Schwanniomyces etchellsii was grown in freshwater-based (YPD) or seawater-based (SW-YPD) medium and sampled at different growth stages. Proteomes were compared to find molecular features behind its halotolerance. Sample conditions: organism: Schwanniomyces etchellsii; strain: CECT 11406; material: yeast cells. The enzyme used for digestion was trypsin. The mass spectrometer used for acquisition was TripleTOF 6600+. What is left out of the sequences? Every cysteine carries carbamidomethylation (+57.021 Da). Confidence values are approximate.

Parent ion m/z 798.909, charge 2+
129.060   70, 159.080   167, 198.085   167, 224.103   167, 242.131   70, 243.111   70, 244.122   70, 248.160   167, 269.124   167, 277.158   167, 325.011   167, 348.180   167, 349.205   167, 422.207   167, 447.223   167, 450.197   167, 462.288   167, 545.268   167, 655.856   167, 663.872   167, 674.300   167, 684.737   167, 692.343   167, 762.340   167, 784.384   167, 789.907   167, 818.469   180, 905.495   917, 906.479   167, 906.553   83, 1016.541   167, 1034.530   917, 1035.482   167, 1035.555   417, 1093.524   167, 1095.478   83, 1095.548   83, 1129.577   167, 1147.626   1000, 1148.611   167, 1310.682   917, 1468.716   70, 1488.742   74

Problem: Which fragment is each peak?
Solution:
248.160 → y2 +TK
349.205 → y3 +T
462.288 → y4 +I
818.469 → y7 +ENL
905.495 → y8 +S
1034.530 → y9 +E
1147.626 → y10 +L
1310.682 → y11 +Y
655.856 → y11 2+
450.197 → b5
1016.541 → y9-H2O
198.085 → b3-H2O
269.124 → b4-H2O
545.268 → b6-H2O
789.907 → precursor-H2O 2+

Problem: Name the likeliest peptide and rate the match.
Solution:
* GASAYLESENLITTK: 0.99

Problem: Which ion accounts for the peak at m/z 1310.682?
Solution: The signal at m/z 1310.682 is annotated y11: the last 11 residues (YLESENLITTK), charge 1+.

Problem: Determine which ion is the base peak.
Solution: The peak at m/z 1147.626 is assigned to y10, which represents the last 10 residues (LESENLITTK), charge 1+.